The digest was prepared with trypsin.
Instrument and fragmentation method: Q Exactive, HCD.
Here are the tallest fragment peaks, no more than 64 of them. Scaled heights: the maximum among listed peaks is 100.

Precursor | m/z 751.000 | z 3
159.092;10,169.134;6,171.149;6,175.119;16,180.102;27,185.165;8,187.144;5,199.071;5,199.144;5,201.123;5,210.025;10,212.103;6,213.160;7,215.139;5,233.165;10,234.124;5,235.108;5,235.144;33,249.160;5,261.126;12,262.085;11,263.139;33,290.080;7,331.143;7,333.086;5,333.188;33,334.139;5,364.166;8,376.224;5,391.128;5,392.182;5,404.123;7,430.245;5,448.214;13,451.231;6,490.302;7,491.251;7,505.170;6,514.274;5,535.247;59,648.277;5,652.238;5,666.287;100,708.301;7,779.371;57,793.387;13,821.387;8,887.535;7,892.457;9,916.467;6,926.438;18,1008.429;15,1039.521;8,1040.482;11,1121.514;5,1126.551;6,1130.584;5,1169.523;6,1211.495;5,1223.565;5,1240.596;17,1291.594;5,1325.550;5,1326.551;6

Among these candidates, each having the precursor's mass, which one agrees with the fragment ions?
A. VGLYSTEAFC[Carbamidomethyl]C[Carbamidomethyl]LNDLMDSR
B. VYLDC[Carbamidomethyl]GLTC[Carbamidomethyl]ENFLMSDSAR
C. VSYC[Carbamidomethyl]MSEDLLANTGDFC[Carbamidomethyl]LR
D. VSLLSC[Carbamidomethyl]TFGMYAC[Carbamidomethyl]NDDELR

B
Count of matched b and y ions: 1 for A, 15 for B, 1 for C and 1 for D.

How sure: confident
Labelled peaks: 175.119 -> y_1, 187.144 -> int. LT-CO, 215.139 -> int. LT, 235.144 -> a_2, 262.085 -> int. TC[Carbamidomethyl], 263.139 -> b_2, 290.080 -> int. C[Carbamidomethyl]E, 331.143 -> int. C[Carbamidomethyl]GL, 333.086 -> int. DC[Carbamidomethyl]G, 333.188 -> y_3, 376.224 -> b_3, 391.128 -> int. TC[Carbamidomethyl]E, 392.182 -> int. YLD, 404.123 -> int. C[Carbamidomethyl]EN, 448.214 -> y_4, 491.251 -> b_4, 505.170 -> int. TC[Carbamidomethyl]EN, 535.247 -> y_5, 648.277 -> y_6-H2O, 666.287 -> y_6, 708.301 -> b_6, 779.371 -> y_7, 793.387 -> a_7, 821.387 -> b_7, 926.438 -> y_8, 1040.482 -> y_9, 1169.523 -> y_10, 1325.550 -> b_11, 1326.551 -> b_11 13C